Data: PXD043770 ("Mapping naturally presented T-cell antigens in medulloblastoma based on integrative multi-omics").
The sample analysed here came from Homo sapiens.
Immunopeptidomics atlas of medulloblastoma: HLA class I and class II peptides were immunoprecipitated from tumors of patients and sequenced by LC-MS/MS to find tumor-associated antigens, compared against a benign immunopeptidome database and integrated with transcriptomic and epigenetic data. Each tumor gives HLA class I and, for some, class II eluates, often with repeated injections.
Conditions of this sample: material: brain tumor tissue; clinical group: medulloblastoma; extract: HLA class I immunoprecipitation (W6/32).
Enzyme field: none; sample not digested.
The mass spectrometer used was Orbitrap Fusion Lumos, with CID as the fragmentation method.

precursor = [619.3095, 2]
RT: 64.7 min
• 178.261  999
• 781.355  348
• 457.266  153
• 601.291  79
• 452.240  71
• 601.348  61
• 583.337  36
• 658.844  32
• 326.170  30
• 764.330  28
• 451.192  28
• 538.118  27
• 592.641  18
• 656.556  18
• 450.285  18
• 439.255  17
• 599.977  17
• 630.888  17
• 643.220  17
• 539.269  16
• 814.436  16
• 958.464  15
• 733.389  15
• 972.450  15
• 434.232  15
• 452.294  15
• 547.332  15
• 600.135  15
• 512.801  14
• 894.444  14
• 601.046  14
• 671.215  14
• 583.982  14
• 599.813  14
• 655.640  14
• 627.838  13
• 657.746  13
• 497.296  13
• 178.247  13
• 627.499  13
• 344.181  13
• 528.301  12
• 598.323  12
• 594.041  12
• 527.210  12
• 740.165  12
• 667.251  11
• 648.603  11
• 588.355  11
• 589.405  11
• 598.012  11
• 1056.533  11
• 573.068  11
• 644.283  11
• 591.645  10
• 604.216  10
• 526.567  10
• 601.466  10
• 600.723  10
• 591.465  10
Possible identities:
- ETILPIM[+15.9949]NQY (90%)
PTMs: oxidation on M7
Cleavages seen: 4 of 9
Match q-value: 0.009
Organism: Homo sapiens
Interpreted peaks: y_6 (781.355) | b_4 (457.266) | b_3-H2O (326.170) | y_6-NH3 (764.330) | b_4-H2O (439.255) | b_7 (814.436) | y_7 (894.444) | b_3 (344.181) | b_9 (1056.533)